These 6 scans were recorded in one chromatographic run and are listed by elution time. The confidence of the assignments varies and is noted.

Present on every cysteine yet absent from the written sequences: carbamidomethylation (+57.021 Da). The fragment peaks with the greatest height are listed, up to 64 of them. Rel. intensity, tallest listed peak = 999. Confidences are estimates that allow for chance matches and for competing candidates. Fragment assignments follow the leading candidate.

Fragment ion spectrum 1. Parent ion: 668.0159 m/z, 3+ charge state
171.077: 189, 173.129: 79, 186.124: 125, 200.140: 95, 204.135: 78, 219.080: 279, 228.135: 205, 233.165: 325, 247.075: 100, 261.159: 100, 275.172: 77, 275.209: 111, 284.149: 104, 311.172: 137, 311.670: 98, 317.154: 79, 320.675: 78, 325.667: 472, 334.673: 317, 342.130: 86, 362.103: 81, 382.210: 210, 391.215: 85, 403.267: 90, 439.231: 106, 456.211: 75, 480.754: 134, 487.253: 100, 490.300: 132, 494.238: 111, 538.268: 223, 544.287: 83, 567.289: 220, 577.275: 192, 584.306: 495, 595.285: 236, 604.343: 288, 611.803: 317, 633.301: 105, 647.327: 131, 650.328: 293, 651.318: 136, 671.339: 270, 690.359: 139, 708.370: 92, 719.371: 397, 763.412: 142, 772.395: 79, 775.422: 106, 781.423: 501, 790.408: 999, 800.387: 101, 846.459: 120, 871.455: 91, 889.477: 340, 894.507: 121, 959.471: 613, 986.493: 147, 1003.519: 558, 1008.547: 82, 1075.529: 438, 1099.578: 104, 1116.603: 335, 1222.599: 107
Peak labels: nothing assigned
Interpretation: not identified

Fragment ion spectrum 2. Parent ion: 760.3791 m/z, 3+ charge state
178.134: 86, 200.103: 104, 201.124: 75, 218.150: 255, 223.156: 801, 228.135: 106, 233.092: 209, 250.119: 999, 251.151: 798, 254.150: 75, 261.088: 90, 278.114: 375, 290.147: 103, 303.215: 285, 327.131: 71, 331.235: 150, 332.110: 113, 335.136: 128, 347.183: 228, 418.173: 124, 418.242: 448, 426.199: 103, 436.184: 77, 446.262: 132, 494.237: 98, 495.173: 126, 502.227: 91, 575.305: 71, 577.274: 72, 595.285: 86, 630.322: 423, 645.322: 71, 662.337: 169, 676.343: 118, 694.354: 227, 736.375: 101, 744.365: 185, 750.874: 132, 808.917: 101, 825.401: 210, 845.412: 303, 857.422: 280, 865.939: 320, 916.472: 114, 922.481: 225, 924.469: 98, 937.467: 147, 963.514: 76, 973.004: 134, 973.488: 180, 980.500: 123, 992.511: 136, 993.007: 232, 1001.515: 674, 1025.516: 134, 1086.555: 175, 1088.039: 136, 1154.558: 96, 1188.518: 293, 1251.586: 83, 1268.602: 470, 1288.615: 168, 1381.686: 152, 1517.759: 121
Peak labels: int IN 228.135, a2 250.119, b2-NH3 261.088, b2 278.114, y2 303.215, int NPD 327.131, b3 335.136, b4-H2O 418.173, y3 418.242, b4 436.184, y5 630.322, b12-NH3++ 645.322, y6 744.365, y13-NH3++ 750.874, y14++ 808.917, y7 845.412, y15-NH3++ 857.422, y15++ 865.939, y16++ 922.481, y17++ 973.004, y18-H2O++ 992.511, y18-NH3++ 993.007, y18++ 1001.515, y9 1086.555, y11 1288.615, y13 1517.759
Interpretation: NYGTINVSK[Methyl]SDLQTNPDDRK (probable)
Mass error: -1.5 ppm

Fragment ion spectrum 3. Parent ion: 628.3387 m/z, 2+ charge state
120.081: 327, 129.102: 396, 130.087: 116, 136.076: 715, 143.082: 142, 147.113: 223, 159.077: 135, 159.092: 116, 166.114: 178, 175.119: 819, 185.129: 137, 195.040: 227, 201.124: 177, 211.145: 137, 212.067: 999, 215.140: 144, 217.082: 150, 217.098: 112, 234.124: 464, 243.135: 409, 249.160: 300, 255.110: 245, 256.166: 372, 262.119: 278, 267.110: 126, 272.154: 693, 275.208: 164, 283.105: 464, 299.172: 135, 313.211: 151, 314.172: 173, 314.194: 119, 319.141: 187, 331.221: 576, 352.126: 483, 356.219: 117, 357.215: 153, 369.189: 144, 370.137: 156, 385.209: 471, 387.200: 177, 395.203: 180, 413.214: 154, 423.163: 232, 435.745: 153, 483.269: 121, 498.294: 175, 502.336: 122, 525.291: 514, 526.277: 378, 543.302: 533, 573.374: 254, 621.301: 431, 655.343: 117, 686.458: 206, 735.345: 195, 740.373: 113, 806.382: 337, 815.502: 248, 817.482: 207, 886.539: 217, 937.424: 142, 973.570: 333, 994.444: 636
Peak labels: y1-H2O 129.102, y1-NH3 130.087, y1 147.113, b2-NH3 195.040, b2 212.067, a3 255.110, y2 275.208, b3 283.105, int IAN 299.172, int AEI 314.172, b4-H2O 352.126, b4 370.137, int AEIA 385.209, b5-H2O 423.163, y4 502.336, y5 573.374, y6 686.458, y7 815.502, y8 886.539, y9 973.570
Interpretation: N[Ammonia-loss]NASAEIANLKK (unlikely) / NN[Ammonia-loss]ASAEIANLKK (unlikely)

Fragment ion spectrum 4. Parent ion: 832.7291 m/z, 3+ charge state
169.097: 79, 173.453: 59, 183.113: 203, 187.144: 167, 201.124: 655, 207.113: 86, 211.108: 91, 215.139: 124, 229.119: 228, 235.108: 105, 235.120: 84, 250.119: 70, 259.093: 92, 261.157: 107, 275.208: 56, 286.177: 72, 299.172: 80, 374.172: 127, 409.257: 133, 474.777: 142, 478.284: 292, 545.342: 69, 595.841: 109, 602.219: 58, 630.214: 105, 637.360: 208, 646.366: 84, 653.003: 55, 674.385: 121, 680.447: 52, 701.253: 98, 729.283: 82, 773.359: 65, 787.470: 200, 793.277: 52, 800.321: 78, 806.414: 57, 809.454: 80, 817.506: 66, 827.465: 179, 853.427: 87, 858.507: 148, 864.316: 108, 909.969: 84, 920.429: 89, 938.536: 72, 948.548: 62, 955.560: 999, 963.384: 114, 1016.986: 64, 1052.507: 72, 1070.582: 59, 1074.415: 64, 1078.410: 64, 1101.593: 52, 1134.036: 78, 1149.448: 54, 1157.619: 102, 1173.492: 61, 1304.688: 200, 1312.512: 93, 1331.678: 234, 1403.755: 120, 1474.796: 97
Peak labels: int PA 169.097, a2 201.124, int YA-CO 207.113, b2-H2O 211.108, b2 229.119, int YA 235.108, b3-H2O 374.172, y8++ 478.284, y4 545.342, y5 674.385, y6 787.470, y7 858.507, y8-NH3 938.536, y8 955.560, y17++ 1016.986, y18++ 1052.507, y9 1070.582, b9-H2O 1074.415, y19++ 1134.036, y10 1157.619, b10-H2O 1173.492, y11 1304.688, y12 1403.755, y13 1474.796
Interpretation: EVYACCTHAVFSDPAIERLEK as its M+1 isotope (confident)

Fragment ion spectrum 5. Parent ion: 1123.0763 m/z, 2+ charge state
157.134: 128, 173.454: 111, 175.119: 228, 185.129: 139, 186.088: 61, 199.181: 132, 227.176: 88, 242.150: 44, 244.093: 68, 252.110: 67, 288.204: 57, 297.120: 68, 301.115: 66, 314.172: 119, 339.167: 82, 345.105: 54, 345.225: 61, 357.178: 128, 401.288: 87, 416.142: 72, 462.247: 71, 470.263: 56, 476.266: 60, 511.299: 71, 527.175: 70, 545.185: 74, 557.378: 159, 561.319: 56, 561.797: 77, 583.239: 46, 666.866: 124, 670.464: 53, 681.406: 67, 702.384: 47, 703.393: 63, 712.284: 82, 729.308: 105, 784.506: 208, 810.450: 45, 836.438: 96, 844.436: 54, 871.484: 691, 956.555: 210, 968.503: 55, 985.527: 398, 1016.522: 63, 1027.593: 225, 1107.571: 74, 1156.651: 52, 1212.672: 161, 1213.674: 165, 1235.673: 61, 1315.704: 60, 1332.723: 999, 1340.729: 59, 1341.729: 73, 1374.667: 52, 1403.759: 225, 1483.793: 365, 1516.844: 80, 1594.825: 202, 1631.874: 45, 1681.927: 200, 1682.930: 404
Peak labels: a2 157.134, y1 175.119, b2 185.129, int AN 186.088, int HN 252.110, y2 288.204, int AN[Deamidated]N 301.115, b3 314.172, int N[Deamidated]ND 345.105, y3 345.225, int AN[Deamidated]ND 416.142, int PLHN 462.247, y4 476.266, y10++ 561.797, y12++ 666.866, y13++ 702.384, y6 703.393, b7-NH3 712.284, b7 729.308, y8 871.484, y9-NH3 968.503, y9 985.527, y11 1235.673, y12-NH3 1315.704, y12 1332.723, b13 1374.667, y13 1403.759, y14 1516.844, y15 1631.874
Interpretation: AIEAN[Deamidated]NDLAPLHNPANLMGIR (possible) / AIEANN[Deamidated]DLAPLHNPANLMGIR (possible)

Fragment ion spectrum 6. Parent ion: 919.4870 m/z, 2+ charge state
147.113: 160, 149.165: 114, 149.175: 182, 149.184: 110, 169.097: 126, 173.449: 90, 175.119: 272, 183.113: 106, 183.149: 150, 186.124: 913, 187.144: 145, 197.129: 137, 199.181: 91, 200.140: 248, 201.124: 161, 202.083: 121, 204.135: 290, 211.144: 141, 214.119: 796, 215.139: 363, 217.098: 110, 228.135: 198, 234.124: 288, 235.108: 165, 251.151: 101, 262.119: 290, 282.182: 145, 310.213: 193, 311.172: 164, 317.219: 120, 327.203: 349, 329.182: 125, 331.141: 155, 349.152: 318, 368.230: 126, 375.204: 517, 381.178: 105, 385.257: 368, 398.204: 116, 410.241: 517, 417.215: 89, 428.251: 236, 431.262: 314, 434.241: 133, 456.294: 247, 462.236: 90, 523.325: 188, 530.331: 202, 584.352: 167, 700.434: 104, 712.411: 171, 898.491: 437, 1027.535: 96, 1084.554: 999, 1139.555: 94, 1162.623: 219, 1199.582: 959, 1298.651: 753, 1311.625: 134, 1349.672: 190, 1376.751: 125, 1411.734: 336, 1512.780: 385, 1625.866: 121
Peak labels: y1 147.113, y2-H2O 186.124, y2 204.135, b2-H2O 217.098, b2 235.108, y3 317.219, b3-H2O 331.141, b3 349.152, y4 431.262, a4 434.241, b4 462.236, y5 530.331, y7 700.434, y12 1162.623, y14 1376.751
Interpretation: FSNITLGNGSFGLVNIGK (probable)
Mass error: -7.6 ppm

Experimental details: The material is from Fusobacterium nucleatum subsp. nucleatum ATCC 23726. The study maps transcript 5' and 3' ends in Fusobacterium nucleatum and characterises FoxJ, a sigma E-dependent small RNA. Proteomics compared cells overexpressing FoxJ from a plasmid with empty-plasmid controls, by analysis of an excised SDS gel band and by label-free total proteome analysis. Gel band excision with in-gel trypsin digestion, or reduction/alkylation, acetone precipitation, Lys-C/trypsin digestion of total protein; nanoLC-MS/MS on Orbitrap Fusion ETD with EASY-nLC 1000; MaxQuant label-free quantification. Proteins were subjected to digestion with trypsin. The instrument in this experiment was Orbitrap Fusion; ions were fragmented by HCD.